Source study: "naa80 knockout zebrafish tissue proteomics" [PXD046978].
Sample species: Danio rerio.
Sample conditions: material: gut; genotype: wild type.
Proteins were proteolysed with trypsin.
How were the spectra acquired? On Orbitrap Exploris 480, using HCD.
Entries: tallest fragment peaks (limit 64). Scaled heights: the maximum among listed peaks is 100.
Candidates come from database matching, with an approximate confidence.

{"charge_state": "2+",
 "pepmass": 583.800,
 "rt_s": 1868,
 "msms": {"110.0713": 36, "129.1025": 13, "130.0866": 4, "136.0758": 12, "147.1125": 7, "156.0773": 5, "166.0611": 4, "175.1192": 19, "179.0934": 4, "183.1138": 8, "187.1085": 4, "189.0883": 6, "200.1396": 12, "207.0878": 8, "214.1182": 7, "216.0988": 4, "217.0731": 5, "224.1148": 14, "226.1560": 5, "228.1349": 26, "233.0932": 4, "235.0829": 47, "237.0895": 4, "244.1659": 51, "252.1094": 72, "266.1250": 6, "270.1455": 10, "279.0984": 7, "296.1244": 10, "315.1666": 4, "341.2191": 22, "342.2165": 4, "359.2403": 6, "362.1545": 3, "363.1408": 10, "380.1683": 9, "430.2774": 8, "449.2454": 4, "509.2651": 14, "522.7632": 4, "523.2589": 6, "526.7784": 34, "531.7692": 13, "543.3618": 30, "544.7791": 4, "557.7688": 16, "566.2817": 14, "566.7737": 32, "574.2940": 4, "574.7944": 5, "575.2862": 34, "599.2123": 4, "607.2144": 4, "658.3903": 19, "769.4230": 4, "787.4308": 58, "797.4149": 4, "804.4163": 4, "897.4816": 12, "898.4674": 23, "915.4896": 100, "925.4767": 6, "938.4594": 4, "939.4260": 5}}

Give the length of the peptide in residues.
Its length is 10 residues.

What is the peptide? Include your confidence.
NHQEDLAALR (firm)

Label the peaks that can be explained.
110.0713 imm. H, 175.1192 y1, 224.1148 a2, 235.0829 b2-NH3, 252.1094 b2, 266.1250 internal-HQ, 342.2165 y3-NH3, 359.2403 y3, 362.1545 b3-H2O, 363.1408 b3-NH3, 380.1683 b3, 430.2774 y4, 449.2454 y8-H2O++, 526.7784 y9++, 543.3618 y5, 574.7944 precursor-H2O++, 575.2862 precursor-NH3++, 607.2144 b5-NH3, 658.3903 y6, 769.4230 y7-H2O, 787.4308 y7, 897.4816 y8-H2O, 898.4674 y8-NH3, 915.4896 y8

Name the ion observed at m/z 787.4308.
The signal at m/z 787.4308 is annotated y7: the last 7 residues (EDLAALR), charge 1+.

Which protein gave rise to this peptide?
Keratin 94 (krt94, Q05AL9), residues 233 to 242.

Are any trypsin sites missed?
None were missed.

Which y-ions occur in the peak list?
y1, y3, y4, y5, y6, y7, y8 and y9.